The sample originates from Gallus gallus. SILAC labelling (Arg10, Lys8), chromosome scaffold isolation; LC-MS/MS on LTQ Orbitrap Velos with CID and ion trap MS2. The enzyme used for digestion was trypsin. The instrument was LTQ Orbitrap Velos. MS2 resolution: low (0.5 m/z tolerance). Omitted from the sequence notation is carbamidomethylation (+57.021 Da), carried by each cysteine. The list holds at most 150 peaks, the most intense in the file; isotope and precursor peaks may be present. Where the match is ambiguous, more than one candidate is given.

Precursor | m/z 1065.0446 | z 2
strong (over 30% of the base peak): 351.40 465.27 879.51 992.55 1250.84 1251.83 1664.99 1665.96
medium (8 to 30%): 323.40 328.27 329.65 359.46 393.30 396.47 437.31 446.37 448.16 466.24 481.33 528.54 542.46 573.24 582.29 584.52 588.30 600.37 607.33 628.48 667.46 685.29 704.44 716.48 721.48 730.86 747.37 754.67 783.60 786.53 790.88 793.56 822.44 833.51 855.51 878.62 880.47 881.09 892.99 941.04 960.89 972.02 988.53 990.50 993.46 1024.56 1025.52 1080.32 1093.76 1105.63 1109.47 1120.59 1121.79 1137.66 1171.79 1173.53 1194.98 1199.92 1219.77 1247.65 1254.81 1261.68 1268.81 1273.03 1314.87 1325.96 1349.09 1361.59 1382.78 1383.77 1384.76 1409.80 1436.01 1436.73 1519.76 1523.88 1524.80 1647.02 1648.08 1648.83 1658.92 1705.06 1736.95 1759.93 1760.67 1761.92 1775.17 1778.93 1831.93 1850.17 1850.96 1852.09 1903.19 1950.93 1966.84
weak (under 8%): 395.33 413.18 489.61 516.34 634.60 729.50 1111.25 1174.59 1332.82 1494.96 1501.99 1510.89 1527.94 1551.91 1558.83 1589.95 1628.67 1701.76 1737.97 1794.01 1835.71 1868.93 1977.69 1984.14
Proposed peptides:
#1 HAAANPGKYNILGTNTIMDK | near certain
Mods: none; Calculated monoisotopic mass: 2128.0735 Da; Bond coverage: 13 of 19; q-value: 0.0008; Protein match: Heterogeneous nuclear ribonucleoprotein U (HNRNPU, A0A8V0XYP5); Protein positions: 533-552; Species: Gallus gallus; Measured neutral mass: 2128.075 Da
Annotated peaks: 393.30: y3 +MDK | 607.33: y5 +TI | 721.48: y6 +N | 822.44: y7 +T | 879.51: y8 +G | 992.55: y9 +L | 1105.63: y10 +I | 1219.77: y11 +N | 1382.78: y12 +Y | 1510.89: y13 +K | 1664.99: y15 +PG | 1778.93: y16 +N | 1850.17: y17 +A | 351.40: b4 | 465.27: b5 +N | 747.37: b8 +PGK | 1024.56: b10 +YN | 1137.66: b11 +I | 1250.84: b12 +L | 1736.95: b17 | 704.44: y6-NH3 | 729.50: b8-H2O | 1120.59: b11-NH3 | 1850.96: b18-NH3 | 437.31: a5 | 1494.96: a15 | 880.47: y8 iso1 | 993.46: y9 iso1 | 1251.83: b12 iso1 | 1383.77: y12 iso1 | 1665.96: y15 iso1 | 1737.97: b17 iso1 | 1852.09: b18-NH3 iso1